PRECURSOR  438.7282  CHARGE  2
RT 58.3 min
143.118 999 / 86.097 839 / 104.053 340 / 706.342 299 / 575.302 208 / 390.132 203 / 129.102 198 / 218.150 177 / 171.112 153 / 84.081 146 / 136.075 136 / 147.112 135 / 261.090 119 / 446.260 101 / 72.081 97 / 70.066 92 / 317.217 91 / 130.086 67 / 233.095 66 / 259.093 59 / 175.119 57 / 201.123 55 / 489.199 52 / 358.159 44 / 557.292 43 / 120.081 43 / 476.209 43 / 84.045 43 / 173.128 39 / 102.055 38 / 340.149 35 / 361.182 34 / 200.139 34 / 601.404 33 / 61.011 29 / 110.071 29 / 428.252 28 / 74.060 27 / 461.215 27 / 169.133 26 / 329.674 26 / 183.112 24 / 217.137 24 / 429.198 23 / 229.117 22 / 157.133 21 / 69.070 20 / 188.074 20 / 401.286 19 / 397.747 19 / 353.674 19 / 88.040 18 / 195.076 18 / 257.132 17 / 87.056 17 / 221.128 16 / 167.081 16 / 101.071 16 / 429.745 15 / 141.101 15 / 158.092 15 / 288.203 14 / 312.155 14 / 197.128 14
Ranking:
1. GLMEEVAK | 0.99
PTMs: none; Formula: C37H65N9O13S; Mass error: -0.5 ppm; Source protein: Large ribosomal subunit protein eL24 (MEDL_51854, A0A8S3U0X8); Position in protein: 62-69; Order taken from the database: G1-L2
Marked peaks:
143.118 999 a_2+ / 86.097 839 Imm-L/I / 104.053 340 Imm-M / 706.342 299 y_6+ / 575.302 208 y_5+ / 390.132 203 internal-MEE / 129.102 198 y_1-H2O+ / 218.150 177 y_2+ / 171.112 153 b_2+ / 84.081 146 Imm-K-NH3 / 136.075 136 unassigned / 147.112 135 y_1+ / 261.090 119 internal-ME / 446.260 101 y_4+ / 72.081 97 Imm-V / 70.066 92 unassigned / 317.217 91 y_3+ / 130.086 67 y_1-NH3+ / 233.095 66 internal-ME-CO / 259.093 59 internal-EE / 175.119 57 unassigned / 201.123 55 y_2-NH3+ / 489.199 52 internal-MEEV / 358.159 44 internal-EEV / 557.292 43 y_5-H2O+ / 120.081 43 unassigned / 476.209 43 unassigned / 84.045 43 Imm-E-H2O / 173.128 39 unassigned / 102.055 38 Imm-E / 340.149 35 internal-EEV-H2O / 361.182 34 unassigned / 200.139 34 y_2-H2O+ / 601.404 33 unassigned / 61.011 29 unassigned / 110.071 29 unassigned / 428.252 28 y_4-H2O+ / 74.060 27 unassigned / 461.215 27 unassigned / 169.133 26 unassigned / 329.674 26 unassigned / 183.112 24 unassigned / 217.137 24 unassigned / 429.198 23 internal-EEVA / 229.117 22 internal-EV / 157.133 21 unassigned / 69.070 20 unassigned / 188.074 20 unassigned / 401.286 19 unassigned / 397.747 19 unassigned / 353.674 19 y_6++ / 88.040 18 unassigned / 195.076 18 unassigned / 257.132 17 unassigned / 87.056 17 unassigned / 221.128 16 unassigned / 167.081 16 unassigned / 101.071 16 unassigned / 429.745 15 unassigned / 141.101 15 unassigned / 158.092 15 unassigned / 288.203 14 unassigned / 312.155 14 unassigned / 197.128 14 unassigned

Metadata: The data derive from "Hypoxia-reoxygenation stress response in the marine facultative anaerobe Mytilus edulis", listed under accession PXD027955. Organism of origin: Mytilus edulis. Experimental condition: material: digestive gland mitochondria; extract: phosphoprotein enrichment; treatment: hypoxia-reoxygenation (10 min anoxia, 15 min reoxygenation). Proteins were cut into peptides with trypsin. Instrument: Q Exactive.